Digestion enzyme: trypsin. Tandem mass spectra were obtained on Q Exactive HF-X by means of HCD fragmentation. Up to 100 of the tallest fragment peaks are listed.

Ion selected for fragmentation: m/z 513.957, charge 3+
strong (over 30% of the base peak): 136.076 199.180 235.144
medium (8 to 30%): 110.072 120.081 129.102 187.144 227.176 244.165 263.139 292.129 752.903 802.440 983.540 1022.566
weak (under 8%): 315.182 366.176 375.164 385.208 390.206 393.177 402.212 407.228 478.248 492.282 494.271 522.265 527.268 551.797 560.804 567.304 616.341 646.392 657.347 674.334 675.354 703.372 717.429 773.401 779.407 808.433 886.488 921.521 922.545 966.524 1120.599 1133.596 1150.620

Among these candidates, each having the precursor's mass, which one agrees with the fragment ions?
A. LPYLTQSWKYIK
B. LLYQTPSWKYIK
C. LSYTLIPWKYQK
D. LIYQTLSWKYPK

D
Count of matched b and y ions: 0 for A, 5 for B, 0 for C and 8 for D.

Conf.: very high
Matched peaks:
y1-H2O	129.10
immonium Y	136.08
a2	199.18
b2	227.18
y2	244.17
internal YQ	292.13
internal WK	315.18
internal YQT-H2O	375.16
y3-NH3	390.21
internal YQT	393.18
internal SWK	402.21
y3	407.23
internal WKY	478.25
y9-NH3++	567.30
y10++	657.35
b7-NH3	802.44
y6	808.43
y7	921.52
y8	1022.57
y9-NH3	1133.60
y9	1150.62
Probably co-isolated: YVATLGVEVHPLVFHTNR [z=4] - b2 263.14, y4 527.27, y5 674.33, y6 773.40, y7 886.49, y8 983.54, y9 1120.60